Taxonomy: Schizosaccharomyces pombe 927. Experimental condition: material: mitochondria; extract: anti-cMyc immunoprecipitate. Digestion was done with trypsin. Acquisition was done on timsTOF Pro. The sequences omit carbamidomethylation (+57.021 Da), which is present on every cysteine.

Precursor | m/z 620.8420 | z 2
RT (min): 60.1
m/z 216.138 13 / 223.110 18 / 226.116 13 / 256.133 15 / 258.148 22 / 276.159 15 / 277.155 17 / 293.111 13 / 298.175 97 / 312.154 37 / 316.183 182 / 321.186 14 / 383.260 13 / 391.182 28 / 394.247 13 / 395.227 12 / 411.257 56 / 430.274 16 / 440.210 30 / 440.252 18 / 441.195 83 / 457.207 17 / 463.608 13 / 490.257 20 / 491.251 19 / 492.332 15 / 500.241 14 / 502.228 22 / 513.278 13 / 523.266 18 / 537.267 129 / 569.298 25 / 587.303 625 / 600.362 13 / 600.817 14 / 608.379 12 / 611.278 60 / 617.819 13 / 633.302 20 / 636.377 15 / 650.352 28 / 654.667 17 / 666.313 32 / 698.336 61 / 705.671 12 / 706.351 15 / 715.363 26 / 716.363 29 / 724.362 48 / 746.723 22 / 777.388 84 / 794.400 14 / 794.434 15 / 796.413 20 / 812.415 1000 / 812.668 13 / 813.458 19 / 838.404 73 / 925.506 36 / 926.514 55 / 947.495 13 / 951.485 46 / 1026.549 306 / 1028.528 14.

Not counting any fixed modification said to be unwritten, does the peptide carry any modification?
None.

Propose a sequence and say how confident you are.
TITLPQPVDEK [0.99]

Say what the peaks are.
276.159 -> y(2); 391.182 -> y(3); 490.257 -> y(4); 587.303 -> y(5); 715.363 -> y(6); 812.415 -> y(7); 925.506 -> y(8); 1026.549 -> y(9); 316.183 -> b(3); 258.148 -> y(2)-H2O; 569.298 -> y(5)-H2O; 698.336 -> y(6)-NH3; 794.400 -> y(7)-H2O; 298.175 -> b(3)-H2O; 411.257 -> b(4)-H2O; 636.377 -> b(6)-H2O; 312.154 -> int(PVD); 440.252 -> int(TLPQ); 441.195 -> int(PVDE); 537.267 -> int(PQPVD); 666.313 -> int(PQPVDE)

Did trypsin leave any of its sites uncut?
No, none.

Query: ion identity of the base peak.
The ion y(7) gives the peak at m/z 812.415; it corresponds to the last 7 residues (PQPVDEK), charge 1+.

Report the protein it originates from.
Heat shock protein homolog C338.06c (SPCC338.06c, O74984), residues 99 to 109.